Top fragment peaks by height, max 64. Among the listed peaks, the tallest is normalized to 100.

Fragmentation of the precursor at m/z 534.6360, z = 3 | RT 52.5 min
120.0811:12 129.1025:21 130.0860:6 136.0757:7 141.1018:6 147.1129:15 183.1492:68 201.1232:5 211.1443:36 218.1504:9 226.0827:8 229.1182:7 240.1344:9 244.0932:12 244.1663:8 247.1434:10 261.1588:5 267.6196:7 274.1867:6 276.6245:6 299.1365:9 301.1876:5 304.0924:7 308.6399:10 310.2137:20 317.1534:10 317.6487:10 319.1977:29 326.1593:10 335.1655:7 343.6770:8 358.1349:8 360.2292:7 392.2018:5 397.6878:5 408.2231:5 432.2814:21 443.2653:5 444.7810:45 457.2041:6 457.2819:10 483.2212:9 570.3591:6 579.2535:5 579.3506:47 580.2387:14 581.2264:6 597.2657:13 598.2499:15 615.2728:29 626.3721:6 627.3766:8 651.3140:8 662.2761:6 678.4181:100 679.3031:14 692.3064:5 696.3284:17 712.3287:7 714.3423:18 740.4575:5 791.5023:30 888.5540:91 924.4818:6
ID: EKNENVPIVFLTAK
Confidence in the match: near certain
PTMs: none | Theoretical neutral mass: 1600.8825 Da | Mass error: +2.3 ppm | Matched intensity: 78% | Bond coverage: 9 of 13
What each peak is:
120.08 imm F
129.10 y1-H2O
130.09 y1-NH3
147.11 y1
183.15 int PI-CO
201.12 y2-NH3
211.14 int PI
218.15 y2
226.08 int NE-H2O
240.13 b2-H2O
244.09 int NE
247.14 int VF
261.16 int FL
299.14 b5-H2O++
301.19 y3-H2O
310.21 int VPI
319.20 y3
358.13 int NEN
360.23 int IVF
397.69 b7-NH3++
432.28 y4
444.78 y8++
457.20 int NENV
457.28 int PIVF
483.22 b4-H2O
579.35 y5
597.27 b5-H2O
598.25 b5-NH3
615.27 b5
678.42 y6
696.33 b6-H2O
714.34 b6
791.50 y7
888.55 y8
924.48 b8

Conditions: Sample: Maribacter sp. MAR_2009_72. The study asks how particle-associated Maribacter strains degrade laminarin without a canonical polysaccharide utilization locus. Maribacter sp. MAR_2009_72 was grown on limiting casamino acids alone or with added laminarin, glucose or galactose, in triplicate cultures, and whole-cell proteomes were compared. The protease used was trypsin. Precursors were fragmented using HCD; instrument: Q Exactive HF.